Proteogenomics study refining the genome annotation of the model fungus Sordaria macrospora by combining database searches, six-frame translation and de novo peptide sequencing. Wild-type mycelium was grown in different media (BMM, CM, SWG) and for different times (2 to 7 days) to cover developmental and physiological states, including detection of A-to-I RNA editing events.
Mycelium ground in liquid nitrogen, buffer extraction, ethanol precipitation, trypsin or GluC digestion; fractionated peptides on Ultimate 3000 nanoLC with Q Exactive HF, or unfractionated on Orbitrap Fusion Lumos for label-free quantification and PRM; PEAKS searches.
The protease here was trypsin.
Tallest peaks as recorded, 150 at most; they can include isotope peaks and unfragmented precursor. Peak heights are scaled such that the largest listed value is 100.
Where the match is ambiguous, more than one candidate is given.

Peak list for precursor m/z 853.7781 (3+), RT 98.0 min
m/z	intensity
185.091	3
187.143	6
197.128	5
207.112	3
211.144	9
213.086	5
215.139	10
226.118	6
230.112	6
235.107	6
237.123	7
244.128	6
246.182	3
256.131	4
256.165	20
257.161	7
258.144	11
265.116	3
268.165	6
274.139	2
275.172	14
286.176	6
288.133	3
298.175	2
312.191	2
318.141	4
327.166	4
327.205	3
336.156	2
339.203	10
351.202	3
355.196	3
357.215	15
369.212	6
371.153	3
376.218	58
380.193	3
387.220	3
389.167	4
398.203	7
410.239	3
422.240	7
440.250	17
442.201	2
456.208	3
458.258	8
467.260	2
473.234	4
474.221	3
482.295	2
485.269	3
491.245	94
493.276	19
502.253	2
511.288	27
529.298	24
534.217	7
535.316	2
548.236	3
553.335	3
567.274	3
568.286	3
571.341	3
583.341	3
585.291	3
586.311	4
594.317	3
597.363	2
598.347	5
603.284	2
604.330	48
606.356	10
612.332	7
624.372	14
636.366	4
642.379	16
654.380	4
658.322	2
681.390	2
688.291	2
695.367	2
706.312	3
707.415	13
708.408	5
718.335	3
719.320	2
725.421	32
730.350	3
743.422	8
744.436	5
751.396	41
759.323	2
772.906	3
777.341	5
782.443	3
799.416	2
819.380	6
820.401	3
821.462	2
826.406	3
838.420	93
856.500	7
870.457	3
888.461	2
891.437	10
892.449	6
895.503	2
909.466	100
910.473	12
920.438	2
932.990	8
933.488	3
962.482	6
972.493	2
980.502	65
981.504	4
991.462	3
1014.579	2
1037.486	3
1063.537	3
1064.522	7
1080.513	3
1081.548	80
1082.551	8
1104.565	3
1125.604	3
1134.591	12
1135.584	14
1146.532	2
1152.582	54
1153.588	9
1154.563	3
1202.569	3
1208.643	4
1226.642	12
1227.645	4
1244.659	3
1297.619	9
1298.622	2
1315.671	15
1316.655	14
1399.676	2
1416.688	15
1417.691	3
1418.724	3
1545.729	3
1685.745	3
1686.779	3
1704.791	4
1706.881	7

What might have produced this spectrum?
1. AALTTALTLGTETYATAASFLN[Deamidated]TQK, probability 99%

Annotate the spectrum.
187.143 is internal LT-CO, 197.128 is internal LT-H2O, 207.112 is internal YA-CO, 215.139 is internal LT, 226.118 is internal ATA-H2O, 230.112 is internal TQ, 235.107 is internal YA, 237.123 is y4-H2O^2, 244.128 is internal ATA, 256.165 is b3, 257.161 is y2-H2O, 258.144 is y2-NH3, 265.116 is internal TY, 268.165 is internal ALT-H2O, 274.139 is internal TTA, 275.172 is y2, 286.176 is internal ALT, 318.141 is internal TYA-H2O, 336.156 is internal TYA, 339.203 is b4-H2O, 357.215 is b4, 376.218 is y3, 387.220 is internal ALTT, 389.167 is internal GTET, 440.250 is b5-H2O, 458.258 is b5, 473.234 is y4-H2O, 474.221 is y4-NH3, 491.245 is y4, 511.288 is b6-H2O, 529.298 is b6, 568.286 is y11-NH3^2, 586.311 is y5-H2O, 604.330 is y5, 624.372 is b7-H2O, 642.379 is b7, 658.322 is y12^2, 725.421 is b8-H2O, 743.422 is b8, 751.396 is y6, 820.401 is y7-H2O, 838.420 is y7, 856.500 is b9, 891.437 is y8-H2O, 909.466 is y8, 910.473 is y8 13C, 962.482 is y9-H2O, 980.502 is y9, 981.504 is y9 13C, 1014.579 is b11, 1063.537 is y10-H2O, 1064.522 is y10-NH3, 1081.548 is y10, 1082.551 is y10 13C, 1125.604 is b12-H2O, 1134.591 is y11-H2O, 1135.584 is y11-NH3, 1152.582 is y11, 1153.588 is y11 13C, 1226.642 is b13-H2O, 1227.645 is b13-H2O 13C, 1244.659 is b13, 1297.619 is y12-H2O, 1298.622 is y12-H2O 13C, 1315.671 is y12, 1399.676 is y13-NH3, 1416.688 is y13, 1417.691 is y13 13C, 1545.729 is y14, 1686.779 is y16-NH3

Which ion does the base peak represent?
The m/z 909.466 peak is y8, meaning the last 8 residues (ASFLNTQK), charge 1+.

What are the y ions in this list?
y2, y3, y4, y5, y6, y7, y8, y9, y10, y11, y12, y13 and y14.

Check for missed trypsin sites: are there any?
None were missed.

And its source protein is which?
CAP20 protein (SMACR_08248, A0A8S8ZSI2), residues 154 to 178.